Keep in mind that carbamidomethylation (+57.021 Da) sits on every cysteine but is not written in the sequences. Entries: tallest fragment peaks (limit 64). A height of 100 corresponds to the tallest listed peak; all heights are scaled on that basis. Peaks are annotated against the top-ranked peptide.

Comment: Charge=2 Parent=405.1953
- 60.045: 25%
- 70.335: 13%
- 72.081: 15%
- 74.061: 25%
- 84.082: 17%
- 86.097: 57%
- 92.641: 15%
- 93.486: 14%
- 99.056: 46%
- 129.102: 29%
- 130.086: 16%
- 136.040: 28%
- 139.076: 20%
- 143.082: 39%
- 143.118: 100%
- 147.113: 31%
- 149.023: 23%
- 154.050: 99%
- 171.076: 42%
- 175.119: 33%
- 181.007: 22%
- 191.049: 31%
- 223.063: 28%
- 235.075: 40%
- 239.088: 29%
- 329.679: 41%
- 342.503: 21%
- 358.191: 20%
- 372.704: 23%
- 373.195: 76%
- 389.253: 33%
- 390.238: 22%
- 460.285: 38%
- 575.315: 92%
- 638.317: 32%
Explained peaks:
y1: 175.119
y3: 389.253
y4: 460.285
y5: 575.315
b2: 235.075
b2-CH4SO: 171.076
a1: 60.045
prec-CH4SO^2: 373.195
T immonium: 74.061
L/I immonium: 86.097
Sequences that fit:
1) SM[Oxidation]DATLR 98%
Mods: oxidation on M2
Precursor mass error: +1.4 ppm
Explained intensity: 37%
Bonds covered: 4 of 6
Protein: Charged multivesicular body protein 1B2 (Chmp1b2, Q9CQD4)
Location: 98-104
Protein's organism: Mus musculus

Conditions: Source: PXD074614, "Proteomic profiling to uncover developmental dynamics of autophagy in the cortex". The sample was prepared from Mus musculus. Experimental condition: material: cortical synaptosomes; genotype: wild type; time: postnatal day 5. The peptides result from digestion with trypsin. The experiment used Q Exactive as its mass spectrometer.